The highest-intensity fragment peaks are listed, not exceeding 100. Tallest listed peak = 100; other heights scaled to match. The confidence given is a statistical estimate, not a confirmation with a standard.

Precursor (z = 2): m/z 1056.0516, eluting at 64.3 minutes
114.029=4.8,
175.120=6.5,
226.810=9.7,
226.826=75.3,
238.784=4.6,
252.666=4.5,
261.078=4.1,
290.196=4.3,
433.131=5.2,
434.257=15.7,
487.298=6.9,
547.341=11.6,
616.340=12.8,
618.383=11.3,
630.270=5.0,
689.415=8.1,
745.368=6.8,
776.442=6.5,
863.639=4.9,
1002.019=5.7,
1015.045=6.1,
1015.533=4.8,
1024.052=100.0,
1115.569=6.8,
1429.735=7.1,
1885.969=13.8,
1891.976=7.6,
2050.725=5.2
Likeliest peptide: (+304.21)-ELAASGVM(+15.99)LTSDENVVR
Assignment confidence: 99%
Elemental formula: C82[13C]7H152N22[15N]2O32S
Calculated mass: 2110.0901 Da
Mass error: -0.7 ppm
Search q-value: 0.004
Neutral mass: 2110.089 Da
Stretches of unproven order: G6-D12, N14-V16
Peak identities: 175.120 = y1 | 434.257 = b1 | 487.298 = y4 | 547.341 = b2 | 616.340 = y5 | 618.383 = b3 | 689.415 = b4 | 776.442 = b5 | 1024.052 = precursor-CH4SO^2+ | 1115.569 = y10-CH4SO | 1429.735 = y14-CH4SO

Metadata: Proteins were cut into peptides with trypsin. For these measurements the instrument was Orbitrap Fusion Lumos.